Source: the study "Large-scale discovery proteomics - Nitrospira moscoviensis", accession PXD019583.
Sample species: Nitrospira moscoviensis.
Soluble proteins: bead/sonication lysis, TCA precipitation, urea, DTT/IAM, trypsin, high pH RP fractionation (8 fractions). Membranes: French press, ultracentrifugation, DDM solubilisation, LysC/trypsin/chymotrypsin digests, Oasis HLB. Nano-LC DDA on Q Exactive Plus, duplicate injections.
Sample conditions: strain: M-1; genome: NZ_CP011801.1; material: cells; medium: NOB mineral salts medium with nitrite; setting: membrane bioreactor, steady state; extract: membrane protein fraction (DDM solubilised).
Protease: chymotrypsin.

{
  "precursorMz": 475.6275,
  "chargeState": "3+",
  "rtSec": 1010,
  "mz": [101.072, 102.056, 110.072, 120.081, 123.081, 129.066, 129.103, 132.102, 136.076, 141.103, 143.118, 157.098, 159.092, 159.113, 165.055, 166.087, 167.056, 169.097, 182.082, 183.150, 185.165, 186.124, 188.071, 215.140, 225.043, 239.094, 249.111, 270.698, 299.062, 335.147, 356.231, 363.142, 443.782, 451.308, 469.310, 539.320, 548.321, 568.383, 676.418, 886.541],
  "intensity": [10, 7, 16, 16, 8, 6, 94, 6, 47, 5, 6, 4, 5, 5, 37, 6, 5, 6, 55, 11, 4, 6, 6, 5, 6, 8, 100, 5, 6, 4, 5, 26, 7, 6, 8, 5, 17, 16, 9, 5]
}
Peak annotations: y1 +L = 132.102; y4 +PRY = 548.321; y5 +K = 676.418; y7²⁺ +PI = 443.782; b5 = 539.320; immonium E = 102.056; immonium Y = 136.076
Suggested sequence: KELPAPIKPRYL
Match confidence: highly likely
Other contenders: none in contention
Chemical formula: C68H113N17O16; Precursor mass error: +3.9 ppm; Explained intensity: 16%; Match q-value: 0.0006; Protein: Putative Nitrite oxidoreductase, cytochrome c containing membrane subunit (NITMOv2_3640, A0A0K2GHE3); Protein positions: 431-442; Organism: Nitrospira moscoviensis; Measured neutral mass: 1423.861 Da